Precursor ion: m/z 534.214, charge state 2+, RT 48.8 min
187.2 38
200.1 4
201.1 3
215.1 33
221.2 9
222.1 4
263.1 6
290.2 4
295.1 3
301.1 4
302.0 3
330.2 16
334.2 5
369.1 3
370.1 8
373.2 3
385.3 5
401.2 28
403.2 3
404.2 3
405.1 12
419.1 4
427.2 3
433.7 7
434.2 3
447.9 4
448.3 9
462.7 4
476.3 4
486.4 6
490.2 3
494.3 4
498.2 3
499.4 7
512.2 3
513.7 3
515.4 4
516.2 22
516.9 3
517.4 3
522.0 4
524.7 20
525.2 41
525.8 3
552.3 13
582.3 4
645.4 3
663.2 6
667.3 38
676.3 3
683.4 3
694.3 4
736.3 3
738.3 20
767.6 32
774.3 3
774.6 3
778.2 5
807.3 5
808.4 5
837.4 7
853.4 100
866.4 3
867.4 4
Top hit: DVDADFDDR
Reliability: almost certain
PTMs: none; Formula: C43H62N12O20; Theoretical neutral mass: 1066.4203 Da; Intensity explained: 62%; Bond coverage: 6 of 8; Species: Prymnesium parvum; Residues the ladder does not order: D1-V2, D8-R9
Fragment assignments: 290.2: y2, 405.1: y3, 552.3: y4, 667.3: y5, 738.3: y6, 370.1: y6++, 853.4: y7, 215.1: b2, 330.2: b3, 401.2: b4, 516.2: b5, 663.2: b6, 778.2: b7, 498.2: b5-H2O, 187.2: a2, 373.2: a4, 525.2: precursor-H2O++

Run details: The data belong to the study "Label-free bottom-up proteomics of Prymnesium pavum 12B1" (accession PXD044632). Organism of origin: Prymnesium parvum. Sample details: strain: 12B1; material: lyophilized cell pellet; extract: tryptic peptides (urea/SDS lysate). Enzymatic digestion was performed using trypsin. Acquisition: CID on Orbitrap Fusion. Fragment m/z values are accurate only to about 0.5.